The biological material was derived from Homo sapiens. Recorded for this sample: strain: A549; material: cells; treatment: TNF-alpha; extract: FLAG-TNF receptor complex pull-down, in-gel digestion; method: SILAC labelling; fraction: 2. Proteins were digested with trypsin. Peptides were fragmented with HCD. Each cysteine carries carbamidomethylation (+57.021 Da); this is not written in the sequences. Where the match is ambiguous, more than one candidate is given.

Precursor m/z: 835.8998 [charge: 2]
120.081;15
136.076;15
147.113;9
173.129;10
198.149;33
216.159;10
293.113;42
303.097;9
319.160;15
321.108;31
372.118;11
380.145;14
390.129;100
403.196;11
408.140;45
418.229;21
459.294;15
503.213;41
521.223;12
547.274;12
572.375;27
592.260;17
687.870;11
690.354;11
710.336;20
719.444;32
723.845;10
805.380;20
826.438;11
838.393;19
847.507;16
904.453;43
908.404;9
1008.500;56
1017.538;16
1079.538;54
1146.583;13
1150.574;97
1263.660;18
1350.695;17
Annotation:
m/z 136.076: Y immonium
m/z 147.113: y1
m/z 293.113: a2
m/z 303.097: b2-H2O
m/z 319.160: y3
m/z 321.108: b2
m/z 380.145: a3
m/z 390.129: b3-H2O
m/z 408.140: b3
m/z 418.229: y4
m/z 503.213: b4-H2O
m/z 521.223: b4
m/z 547.274: y5
m/z 592.260: b5
m/z 710.336: y6
m/z 838.393: y7
m/z 1008.500: y9
m/z 1079.538: y10
m/z 1150.574: y11
m/z 1263.660: y12
m/z 1350.695: y13
Ranking:
1. [Acetyl]-DYSIAAGLQYEVGDK 99%
Chemical formula: C74H111N17O27 | Precursor neutral mass: 1669.785 Da | Stretches of unproven order: D1-Y2, G7-L8, G13-D14